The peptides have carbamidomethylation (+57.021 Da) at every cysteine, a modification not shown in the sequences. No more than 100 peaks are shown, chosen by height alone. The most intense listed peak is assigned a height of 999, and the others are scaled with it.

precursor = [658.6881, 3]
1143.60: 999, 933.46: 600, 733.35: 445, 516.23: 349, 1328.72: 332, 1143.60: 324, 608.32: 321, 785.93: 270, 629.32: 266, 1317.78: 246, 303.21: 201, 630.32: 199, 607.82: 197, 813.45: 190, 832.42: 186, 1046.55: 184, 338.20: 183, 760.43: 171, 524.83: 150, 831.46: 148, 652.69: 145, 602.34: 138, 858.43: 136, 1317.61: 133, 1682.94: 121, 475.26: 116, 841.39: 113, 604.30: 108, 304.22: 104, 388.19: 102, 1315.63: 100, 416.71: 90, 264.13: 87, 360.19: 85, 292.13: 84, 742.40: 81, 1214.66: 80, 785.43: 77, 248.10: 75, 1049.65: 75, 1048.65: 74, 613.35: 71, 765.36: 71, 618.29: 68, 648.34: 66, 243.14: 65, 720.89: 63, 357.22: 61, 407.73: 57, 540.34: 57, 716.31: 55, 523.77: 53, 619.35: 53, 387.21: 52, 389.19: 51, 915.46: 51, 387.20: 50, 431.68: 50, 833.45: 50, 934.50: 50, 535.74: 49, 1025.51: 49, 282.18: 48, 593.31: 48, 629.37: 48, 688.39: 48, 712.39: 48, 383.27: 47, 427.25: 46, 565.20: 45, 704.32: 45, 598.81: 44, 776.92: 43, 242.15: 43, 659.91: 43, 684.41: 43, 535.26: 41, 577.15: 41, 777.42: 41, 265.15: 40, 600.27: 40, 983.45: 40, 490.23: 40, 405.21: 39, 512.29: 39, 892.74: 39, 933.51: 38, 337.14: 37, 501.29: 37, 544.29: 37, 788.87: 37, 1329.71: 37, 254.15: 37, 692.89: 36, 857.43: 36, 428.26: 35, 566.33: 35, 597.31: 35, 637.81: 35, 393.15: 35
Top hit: QYIEILAPITVEEGDKR
Assignment confidence: almost certain
Monoisotopic mass: 1973.0470 Da | Explained intensity: 51% | Backbone bonds with an ion: 12 of 16 | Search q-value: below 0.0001 | Taxon: Caulobacter vibrioides | Observed mass: 1973.042 Da
Peak identities:
  243.14 internal IE
  264.13 a2
  282.18 internal LAP
  292.13 b2
  303.21 y2
  387.20 b3-H2O
  388.19 b3-NH3
  389.19 b3-NH3 iso1
  405.21 b3
  416.71 y7++
  475.26 y4
  523.77 y9++
  598.81 y11-H2O++
  604.30 y5
  607.82 y11++
  629.32 b5-H2O
  630.32 b5-H2O iso1
  652.69 precursor-H2O+++
  712.39 y13-NH3++
  716.31 y6-NH3
  720.89 y13++
  733.35 y6
  742.40 b6-H2O
  760.43 b6
  776.92 y14-NH3++
  785.43 y14++
  813.45 b7-H2O
  831.46 b7
  832.42 y7
  833.45 y15-NH3++
  915.46 y8-H2O
  933.46 y8
  1046.55 y9
  1143.60 y10
  1214.66 y11
  1682.94 y15

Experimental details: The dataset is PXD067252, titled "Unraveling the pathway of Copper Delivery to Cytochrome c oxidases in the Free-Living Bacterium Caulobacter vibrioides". This sample is of Caulobacter vibrioides NA1000 origin. The sample: strain: NA1000; material: whole cells. enzyme=trypsin. Spectrometer: timsTOF Pro.